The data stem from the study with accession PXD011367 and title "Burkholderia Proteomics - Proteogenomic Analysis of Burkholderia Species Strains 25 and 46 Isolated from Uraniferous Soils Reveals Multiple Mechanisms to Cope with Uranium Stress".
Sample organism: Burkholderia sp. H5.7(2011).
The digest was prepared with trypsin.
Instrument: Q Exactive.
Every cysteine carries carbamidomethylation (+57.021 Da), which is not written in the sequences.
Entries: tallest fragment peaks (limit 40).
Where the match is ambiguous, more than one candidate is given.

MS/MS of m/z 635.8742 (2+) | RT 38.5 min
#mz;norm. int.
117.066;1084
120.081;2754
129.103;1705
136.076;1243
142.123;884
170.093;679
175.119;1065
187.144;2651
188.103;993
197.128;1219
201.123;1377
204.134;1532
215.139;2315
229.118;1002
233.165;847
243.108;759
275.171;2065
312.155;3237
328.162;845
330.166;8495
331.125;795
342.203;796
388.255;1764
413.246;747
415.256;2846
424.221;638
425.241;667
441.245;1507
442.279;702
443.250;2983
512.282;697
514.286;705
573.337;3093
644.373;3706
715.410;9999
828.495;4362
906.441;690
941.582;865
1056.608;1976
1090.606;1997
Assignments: 204.134 y2 +GK, 275.171 y3 +A, 388.255 y4 +L, 573.337 y6 +GQ, 644.373 y7 +A, 715.410 y8 +A, 828.495 y9 +I, 941.582 y10 +L, 1056.608 y11 +D, 215.139 b2 +LT, 330.166 b3 +D, 443.250 b4 +L, 129.103 y1-18, 197.128 b2-18, 312.155 b3-18, 425.241 b4-18, 187.144 a2, 415.256 a4, 201.123 int. DL-28, 229.118 int. DL, 328.162 int. AAGQ, 342.203 int. DLI
Best candidate: LTDLIAAGQLAGK, probability 99%
PTMs: none
Molecular formula: C56H99N15O18
Monoisotopic mass: 1269.7293 Da
Error: +3.6 ppm
Matched intensity: 76%
Bond coverage: 9 of 12
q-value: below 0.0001
Measured neutral mass: 1269.734 Da